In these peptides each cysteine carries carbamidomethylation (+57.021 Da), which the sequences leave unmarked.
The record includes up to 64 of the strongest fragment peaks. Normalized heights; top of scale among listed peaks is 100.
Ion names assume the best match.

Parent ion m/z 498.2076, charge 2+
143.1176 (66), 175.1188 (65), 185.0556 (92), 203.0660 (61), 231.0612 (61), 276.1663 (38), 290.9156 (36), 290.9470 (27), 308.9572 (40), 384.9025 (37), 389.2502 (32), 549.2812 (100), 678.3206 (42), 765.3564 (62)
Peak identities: y1 +R = 175.1188, y2 +T = 276.1663, y3 +I = 389.2502, y4 +C = 549.2812, y5 +E = 678.3206, y6 +S = 765.3564, b2 +DD = 231.0612, a2 = 203.0660
Peptide matches: {"DDSECITR": "99%"}
PTMs: only the fixed ones
Elemental formula: C37H62N12O18S
Calculated mass: 994.4026 Da
Error: -1.9 ppm
Matched intensity: 61%
Backbone bonds with an ion: 6 of 7
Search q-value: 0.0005
Species: Rattus norvegicus
Observed mass: 994.401 Da

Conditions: The sample was obtained from Rattus norvegicus. Protease: trypsin.